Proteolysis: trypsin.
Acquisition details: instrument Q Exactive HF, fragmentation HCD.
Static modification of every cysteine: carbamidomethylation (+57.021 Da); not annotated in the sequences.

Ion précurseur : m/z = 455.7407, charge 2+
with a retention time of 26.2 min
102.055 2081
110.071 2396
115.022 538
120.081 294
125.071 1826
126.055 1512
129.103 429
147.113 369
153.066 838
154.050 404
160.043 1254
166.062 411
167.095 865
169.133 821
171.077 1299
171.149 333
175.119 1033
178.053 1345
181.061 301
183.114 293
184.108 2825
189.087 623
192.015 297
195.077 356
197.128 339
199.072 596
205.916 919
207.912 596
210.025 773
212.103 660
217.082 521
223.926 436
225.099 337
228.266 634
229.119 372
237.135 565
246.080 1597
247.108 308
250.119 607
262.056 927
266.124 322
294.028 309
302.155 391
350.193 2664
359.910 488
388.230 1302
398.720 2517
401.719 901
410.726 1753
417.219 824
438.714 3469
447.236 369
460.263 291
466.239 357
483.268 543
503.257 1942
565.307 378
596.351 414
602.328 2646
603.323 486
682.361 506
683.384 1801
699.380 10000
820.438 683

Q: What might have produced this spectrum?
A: NPPVDNVR
Chance of being right: 99%

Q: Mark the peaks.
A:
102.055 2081 [?]
110.071 2396 [?]
115.022 538 [?]
120.081 294 [?]
125.071 1826 [?]
126.055 1512 [?]
129.103 429 [?]
147.113 369 [?]
153.066 838 [?]
154.050 404 [?]
160.043 1254 [?]
166.062 411 [?]
167.095 865 [?]
169.133 821 [?]
171.077 1299 [?]
171.149 333 [?]
175.119 1033 [y1]
178.053 1345 [?]
181.061 301 [?]
183.114 293 [?]
184.108 2825 [a2]
189.087 623 [?]
192.015 297 [?]
195.077 356 [b2-NH3]
197.128 339 [?]
199.072 596 [?]
205.916 919 [?]
207.912 596 [?]
210.025 773 [?]
212.103 660 [b2]
217.082 521 [?]
223.926 436 [?]
225.099 337 [?]
228.266 634 [?]
229.119 372 [?]
237.135 565 [?]
246.080 1597 [?]
247.108 308 [?]
250.119 607 [?]
262.056 927 [?]
266.124 322 [?]
294.028 309 [?]
302.155 391 [?]
350.193 2664 [y6++]
359.910 488 [?]
388.230 1302 [y3]
398.720 2517 [y7++]
401.719 901 [?]
410.726 1753 [?]
417.219 824 [?]
438.714 3469 [?]
447.236 369 [?]
460.263 291 [?]
466.239 357 [?]
483.268 543 [?]
503.257 1942 [y4]
565.307 378 [?]
596.351 414 [?]
602.328 2646 [y5]
603.323 486 [?]
682.361 506 [?]
683.384 1801 [?]
699.380 10000 [y6]
820.438 683 [?]

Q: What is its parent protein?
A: Vitellogenin-2-like (LOC112466671, A0A6J1R8W1, Temnothorax curvispinosus), residues 141 to 148 (not unique: other genes encoding it, 1).

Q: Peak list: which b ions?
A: b2.

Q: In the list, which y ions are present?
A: y1, y3, y4, y5, y6 and y7.